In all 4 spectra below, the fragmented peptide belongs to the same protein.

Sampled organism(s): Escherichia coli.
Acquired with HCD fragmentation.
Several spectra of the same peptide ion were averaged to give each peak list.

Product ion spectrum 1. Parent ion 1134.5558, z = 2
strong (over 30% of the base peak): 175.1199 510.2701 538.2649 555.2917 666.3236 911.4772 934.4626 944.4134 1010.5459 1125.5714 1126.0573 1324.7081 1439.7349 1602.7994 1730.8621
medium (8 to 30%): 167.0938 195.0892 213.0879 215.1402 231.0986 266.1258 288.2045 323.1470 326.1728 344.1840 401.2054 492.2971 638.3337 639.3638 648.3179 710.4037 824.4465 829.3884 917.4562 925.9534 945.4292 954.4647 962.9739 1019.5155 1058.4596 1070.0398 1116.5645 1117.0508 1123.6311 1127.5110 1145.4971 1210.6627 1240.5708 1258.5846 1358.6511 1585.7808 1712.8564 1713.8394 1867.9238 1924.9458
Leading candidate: [+42.0106]-STLGHQYDNSLVSNAFGFLR
Confidence: confident, 99%
Marked peaks:
y14	1602.7994
b6	666.3236
y8	911.4772
precursor-NH3(2+)	1126.0573
b5	538.2649
y15	1730.8621
y12	1324.7081
y13	1439.7349
y9	1010.5459
y1	175.1199
y16(2+)	934.4626
a5	510.2701
b8	944.4134
y15-NH3	1713.8394
y11	1210.6627
b7	829.3884
y4	492.2971
y17(2+)	962.9739
y5	639.3638
y10	1123.6311
y17	1924.9458
b2-H2O	213.0879
y7	824.4465
b8+i	945.4292
y6	710.4037
HQ internal	266.1258
b11-H2O	1240.5708
GH-CO internal	167.0938
b3	344.1840
b9	1058.4596
b4	401.2054
GHQ internal	323.1470
b10	1145.4971
b11	1258.5846
y19(2+)	1070.0398
GH internal	195.0892
y18(2+)	1019.5155
a6	638.3337
y2	288.2045
y15-H2O	1712.8564
b3-H2O	326.1728
y16	1867.9238
y14-NH3	1585.7808
y17-NH3(2+)	954.4647
b2	231.0986
TL internal	215.1402
b6-H2O	648.3179
y16-NH3(2+)	925.9534

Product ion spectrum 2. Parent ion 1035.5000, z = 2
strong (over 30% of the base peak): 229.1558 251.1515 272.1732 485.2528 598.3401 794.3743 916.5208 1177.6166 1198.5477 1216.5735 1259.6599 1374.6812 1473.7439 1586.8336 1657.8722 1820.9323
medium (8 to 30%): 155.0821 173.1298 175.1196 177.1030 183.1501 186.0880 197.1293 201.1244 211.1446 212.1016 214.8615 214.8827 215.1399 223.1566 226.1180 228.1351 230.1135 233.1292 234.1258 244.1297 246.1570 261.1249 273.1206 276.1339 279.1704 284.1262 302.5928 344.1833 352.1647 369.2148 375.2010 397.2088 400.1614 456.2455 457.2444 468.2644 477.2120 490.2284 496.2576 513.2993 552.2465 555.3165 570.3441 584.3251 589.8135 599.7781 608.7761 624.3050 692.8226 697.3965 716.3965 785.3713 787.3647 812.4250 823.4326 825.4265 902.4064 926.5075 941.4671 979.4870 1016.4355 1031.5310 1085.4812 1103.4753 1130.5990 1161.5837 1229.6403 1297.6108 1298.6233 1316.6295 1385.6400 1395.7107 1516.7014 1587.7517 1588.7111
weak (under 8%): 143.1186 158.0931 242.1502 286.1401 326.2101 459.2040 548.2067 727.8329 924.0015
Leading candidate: STLGHQYDNSLVSNAFGFL
Confidence: confident, 99%
Marked peaks:
b15(2+)	794.3743
b11	1216.5735
b11-H2O	1198.5477
y2	279.1704
b10	1103.4753
b6	624.3050
b15	1587.7517
b9	1016.4355
b7	787.3647
b10-H2O	1085.4812
b8	902.4064
b15-H2O(2+)	785.3713
b14	1516.7014
b10(2+)	552.2465
b5	496.2576
b11(2+)	608.7761
b13-H2O(2+)	692.8226
b12-NH3	1298.6233
a5	468.2644
y17(2+)	941.4671
b12-H2O	1297.6108
b11-H2O(2+)	599.7781
b13-NH3	1385.6400

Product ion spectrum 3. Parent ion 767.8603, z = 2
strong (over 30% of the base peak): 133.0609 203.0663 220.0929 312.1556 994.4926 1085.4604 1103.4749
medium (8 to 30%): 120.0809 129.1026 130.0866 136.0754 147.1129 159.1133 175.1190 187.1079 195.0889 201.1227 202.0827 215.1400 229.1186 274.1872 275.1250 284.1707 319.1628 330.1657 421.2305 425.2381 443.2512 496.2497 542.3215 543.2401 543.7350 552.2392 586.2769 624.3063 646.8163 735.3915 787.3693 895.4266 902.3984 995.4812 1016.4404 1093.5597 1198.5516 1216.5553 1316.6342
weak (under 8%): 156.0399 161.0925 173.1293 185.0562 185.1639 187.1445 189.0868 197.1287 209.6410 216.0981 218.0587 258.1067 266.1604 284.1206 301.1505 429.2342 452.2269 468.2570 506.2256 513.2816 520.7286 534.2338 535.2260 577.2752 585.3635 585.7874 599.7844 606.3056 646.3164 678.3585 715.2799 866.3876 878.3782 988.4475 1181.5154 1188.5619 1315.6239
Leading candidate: STLGHQYDNSLVSN
Confidence: confident, 99%
Marked peaks:
y2	220.0929
y2-NH3	203.0663
y1	133.0609
b10-H2O	1085.4604
b10	1103.4749
b6	624.3063
b10(2+)	552.2392
SL internal	201.1227
b10-H2O(2+)	543.2401
b11	1216.5553
b11-H2O	1198.5516
b10-H2O(2+)+i	543.7350
b9	1016.4404
b8	902.3984
VS internal	187.1079
b7	787.3693
b5	496.2497
y3	319.1628
y2-H2O	202.0827
TL internal	215.1400
b12+i	1316.6342
VS-CO internal	159.1133
Imm-Y	136.0754
GH internal	195.0889
b6-H2O	606.3056
b12	1315.6239
TL-CO internal	187.1445
TL-H2O internal	197.1287
b2	189.0868
a11	1188.5619
a2	161.0925
a9	988.4475
SL-CO internal	173.1293
a5	468.2570
y3-H2O	301.1505

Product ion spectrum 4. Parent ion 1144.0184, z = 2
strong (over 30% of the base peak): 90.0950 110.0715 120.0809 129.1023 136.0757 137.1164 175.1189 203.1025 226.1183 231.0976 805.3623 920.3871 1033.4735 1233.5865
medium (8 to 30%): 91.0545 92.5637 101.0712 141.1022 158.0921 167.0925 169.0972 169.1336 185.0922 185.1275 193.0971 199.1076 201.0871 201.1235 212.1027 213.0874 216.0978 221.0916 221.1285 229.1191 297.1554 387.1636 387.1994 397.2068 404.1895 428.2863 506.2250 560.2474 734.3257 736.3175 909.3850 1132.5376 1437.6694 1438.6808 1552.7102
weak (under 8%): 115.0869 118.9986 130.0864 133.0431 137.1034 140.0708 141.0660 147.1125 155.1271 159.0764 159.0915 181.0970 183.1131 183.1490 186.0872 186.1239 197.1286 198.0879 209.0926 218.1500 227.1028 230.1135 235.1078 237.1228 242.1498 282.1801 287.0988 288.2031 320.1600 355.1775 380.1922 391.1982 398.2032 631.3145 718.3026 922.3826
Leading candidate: TEFDKDNGFTVLDACQVNDR
Confidence: confident, 99%
Marked peaks:
y7	805.3623
y1	175.1189
b2	231.0976
Imm-F	120.0809
y9	1033.4735
a2	203.1025
y8	920.3871
y11	1233.5865
Imm-Q	101.0712
y10	1132.5376
y3	404.1895
FDKD internal	506.2250
b6	736.3175
y6	734.3257
b2-H2O	213.0874
y13+i	1438.6808
y13	1437.6694
y3-NH3	387.1636
y1-NH3	158.0921
FDK internal	391.1982
b6-H2O	718.3026
y5	631.3145
DNG internal	287.0988

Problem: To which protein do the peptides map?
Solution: Agmatinase (speB, P60651).

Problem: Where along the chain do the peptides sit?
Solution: STLGHQYDNSLVSN (2-15), STLGHQYDNSLVSNAFGFL (2-20), STLGHQYDNSLVSNAFGFLR (2-21), TEFDKDNGFTVLDACQVNDR (188-207).

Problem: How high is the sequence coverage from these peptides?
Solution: That is 40 of 306 residues, so 13%.